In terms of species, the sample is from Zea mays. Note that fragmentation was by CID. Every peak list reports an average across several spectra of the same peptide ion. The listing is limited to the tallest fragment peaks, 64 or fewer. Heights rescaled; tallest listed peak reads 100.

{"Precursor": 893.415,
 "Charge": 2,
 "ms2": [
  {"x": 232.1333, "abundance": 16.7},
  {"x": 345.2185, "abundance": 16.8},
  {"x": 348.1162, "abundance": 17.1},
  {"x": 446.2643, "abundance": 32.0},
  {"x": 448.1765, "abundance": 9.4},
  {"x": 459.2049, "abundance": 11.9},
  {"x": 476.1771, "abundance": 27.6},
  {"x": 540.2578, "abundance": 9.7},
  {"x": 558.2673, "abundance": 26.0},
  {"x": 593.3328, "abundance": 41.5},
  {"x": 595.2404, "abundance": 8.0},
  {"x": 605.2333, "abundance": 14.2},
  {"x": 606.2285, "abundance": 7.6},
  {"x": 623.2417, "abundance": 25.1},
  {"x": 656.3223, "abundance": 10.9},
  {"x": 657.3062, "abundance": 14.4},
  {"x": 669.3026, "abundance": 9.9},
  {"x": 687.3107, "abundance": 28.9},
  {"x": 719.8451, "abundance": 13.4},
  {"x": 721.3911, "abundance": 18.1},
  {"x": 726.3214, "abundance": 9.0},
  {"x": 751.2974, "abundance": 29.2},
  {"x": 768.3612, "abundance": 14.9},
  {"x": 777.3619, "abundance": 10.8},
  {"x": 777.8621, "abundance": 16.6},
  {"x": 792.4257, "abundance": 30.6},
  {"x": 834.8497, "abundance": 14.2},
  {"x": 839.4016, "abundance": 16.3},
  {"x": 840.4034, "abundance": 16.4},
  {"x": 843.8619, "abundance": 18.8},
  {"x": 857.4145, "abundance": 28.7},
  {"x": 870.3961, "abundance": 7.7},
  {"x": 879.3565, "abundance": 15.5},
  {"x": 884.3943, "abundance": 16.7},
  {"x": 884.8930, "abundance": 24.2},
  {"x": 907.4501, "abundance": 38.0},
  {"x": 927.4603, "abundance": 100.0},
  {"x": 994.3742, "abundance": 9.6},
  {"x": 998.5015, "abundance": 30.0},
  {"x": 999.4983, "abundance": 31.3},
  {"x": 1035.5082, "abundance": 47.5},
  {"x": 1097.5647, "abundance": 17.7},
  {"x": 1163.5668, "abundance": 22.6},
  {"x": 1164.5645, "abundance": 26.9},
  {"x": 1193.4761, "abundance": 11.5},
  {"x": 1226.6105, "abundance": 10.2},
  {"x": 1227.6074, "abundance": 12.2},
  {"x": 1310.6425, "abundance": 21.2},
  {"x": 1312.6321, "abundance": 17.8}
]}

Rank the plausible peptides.
1. TMDQFQQDAQFTIGR (99%)

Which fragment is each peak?
232.1333  y2
345.2185  y3
348.1162  b3
446.2643  y4
448.1765  a4
476.1771  b4
593.3328  y5
595.2404  a5
605.2333  b5-H2O
606.2285  b5-H2O 13C
623.2417  b5
719.8451  y12 2+
721.3911  y6
751.2974  b6
768.3612  y13-H2O 2+
777.3619  y13 2+
777.8621  y13 2+ 13C
792.4257  y7
879.3565  b7
884.3943  parent-H2O 2+
884.8930  parent-NH3 2+
907.4501  y8
994.3742  b8
1035.5082  y9
1163.5668  y10
1164.5645  y10 13C
1193.4761  b10
1310.6425  y11